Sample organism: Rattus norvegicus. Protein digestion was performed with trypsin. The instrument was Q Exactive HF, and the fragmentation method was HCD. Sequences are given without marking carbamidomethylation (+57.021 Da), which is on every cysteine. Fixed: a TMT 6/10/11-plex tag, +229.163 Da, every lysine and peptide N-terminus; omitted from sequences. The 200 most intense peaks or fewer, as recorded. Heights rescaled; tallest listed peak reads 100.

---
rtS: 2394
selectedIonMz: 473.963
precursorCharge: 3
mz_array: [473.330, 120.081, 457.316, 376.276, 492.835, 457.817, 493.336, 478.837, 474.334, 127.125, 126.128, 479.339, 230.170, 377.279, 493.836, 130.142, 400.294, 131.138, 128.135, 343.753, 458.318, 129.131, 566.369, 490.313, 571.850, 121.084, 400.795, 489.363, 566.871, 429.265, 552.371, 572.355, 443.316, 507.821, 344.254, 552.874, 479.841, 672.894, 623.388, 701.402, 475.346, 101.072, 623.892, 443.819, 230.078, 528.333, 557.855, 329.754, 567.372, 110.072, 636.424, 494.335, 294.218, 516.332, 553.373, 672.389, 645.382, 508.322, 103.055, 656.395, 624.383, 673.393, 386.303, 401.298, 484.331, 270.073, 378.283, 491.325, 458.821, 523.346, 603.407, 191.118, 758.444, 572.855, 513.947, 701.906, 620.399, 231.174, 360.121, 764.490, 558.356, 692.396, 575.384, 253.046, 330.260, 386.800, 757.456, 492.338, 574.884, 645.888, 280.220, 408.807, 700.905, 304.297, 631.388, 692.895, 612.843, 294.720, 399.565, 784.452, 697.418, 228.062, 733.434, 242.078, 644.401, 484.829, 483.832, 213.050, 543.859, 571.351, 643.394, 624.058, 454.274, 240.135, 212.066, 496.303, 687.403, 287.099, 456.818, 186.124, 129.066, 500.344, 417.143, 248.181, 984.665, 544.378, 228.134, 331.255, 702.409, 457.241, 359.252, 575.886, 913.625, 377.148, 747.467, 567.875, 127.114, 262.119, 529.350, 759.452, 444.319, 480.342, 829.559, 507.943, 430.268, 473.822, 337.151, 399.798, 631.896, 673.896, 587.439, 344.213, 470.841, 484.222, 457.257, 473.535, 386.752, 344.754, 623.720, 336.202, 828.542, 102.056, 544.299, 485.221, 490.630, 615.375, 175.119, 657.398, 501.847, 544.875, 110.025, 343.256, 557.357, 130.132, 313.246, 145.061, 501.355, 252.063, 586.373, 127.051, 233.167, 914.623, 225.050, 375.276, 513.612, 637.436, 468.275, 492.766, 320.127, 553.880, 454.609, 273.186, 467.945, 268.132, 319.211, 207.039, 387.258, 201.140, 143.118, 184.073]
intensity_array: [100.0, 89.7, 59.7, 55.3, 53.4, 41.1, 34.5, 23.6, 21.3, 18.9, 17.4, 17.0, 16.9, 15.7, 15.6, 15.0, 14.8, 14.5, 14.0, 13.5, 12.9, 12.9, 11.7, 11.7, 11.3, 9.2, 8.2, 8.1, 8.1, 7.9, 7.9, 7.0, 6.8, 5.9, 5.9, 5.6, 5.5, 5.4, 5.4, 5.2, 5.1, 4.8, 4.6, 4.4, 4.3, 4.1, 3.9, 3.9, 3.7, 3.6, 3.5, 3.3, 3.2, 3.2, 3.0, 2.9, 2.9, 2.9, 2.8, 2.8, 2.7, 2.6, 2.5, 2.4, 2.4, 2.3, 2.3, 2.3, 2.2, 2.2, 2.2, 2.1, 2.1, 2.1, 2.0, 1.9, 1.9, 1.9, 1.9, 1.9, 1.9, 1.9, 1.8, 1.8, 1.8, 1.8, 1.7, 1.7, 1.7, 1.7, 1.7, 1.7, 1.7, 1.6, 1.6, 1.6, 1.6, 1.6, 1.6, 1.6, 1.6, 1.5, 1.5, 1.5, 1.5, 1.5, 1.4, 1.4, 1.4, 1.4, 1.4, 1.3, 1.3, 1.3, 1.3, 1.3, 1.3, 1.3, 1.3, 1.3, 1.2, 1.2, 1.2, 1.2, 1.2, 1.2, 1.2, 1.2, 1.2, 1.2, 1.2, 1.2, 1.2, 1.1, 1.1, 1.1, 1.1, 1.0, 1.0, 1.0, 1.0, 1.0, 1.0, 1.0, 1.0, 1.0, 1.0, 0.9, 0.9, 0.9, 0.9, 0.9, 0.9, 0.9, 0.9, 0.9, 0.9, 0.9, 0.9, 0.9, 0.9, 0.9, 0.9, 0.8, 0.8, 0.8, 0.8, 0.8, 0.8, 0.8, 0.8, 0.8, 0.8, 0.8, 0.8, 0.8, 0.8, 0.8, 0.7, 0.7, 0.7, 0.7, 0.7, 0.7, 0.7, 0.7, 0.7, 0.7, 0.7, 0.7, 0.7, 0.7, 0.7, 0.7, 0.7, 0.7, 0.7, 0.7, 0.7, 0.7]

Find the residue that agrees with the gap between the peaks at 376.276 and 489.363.
The two peaks differ by 113.087; this matches leucine or isoleucine (L/I), residue mass 113.084.

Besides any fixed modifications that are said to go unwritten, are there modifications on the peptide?
No, nothing to report.

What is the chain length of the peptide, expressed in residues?
Peptide length = 8 residues.

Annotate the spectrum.
m/z 101.07: imm. Q
m/z 120.08: imm. F
m/z 121.08: imm. F isotope
m/z 126.13: tag reporter
m/z 127.13: tag reporter
m/z 128.14: tag reporter
m/z 129.13: tag reporter
m/z 130.13: tag reporter
m/z 130.14: tag reporter
m/z 131.14: tag reporter
m/z 230.17: whole tag
m/z 231.17: whole tag isotope
m/z 359.25: y1-NH3
m/z 376.28: y1
m/z 377.28: y1 isotope
m/z 378.28: y1 2nd isotope
m/z 429.27: b2
m/z 430.27: b2 isotope
m/z 489.36: y2
m/z 496.30: y6 2+
m/z 500.34: a3
m/z 528.33: b3
m/z 636.42: y3
m/z 656.40: b4
m/z 657.40: b4 isotope
m/z 747.47: y4-NH3
m/z 764.49: y4
m/z 784.45: b5

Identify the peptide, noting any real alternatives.
- AQVQQFLK (almost certain, 98%)

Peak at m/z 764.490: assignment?
That peak, m/z 764.490, is y4: the last 4 residues (QFLK), charge 1+.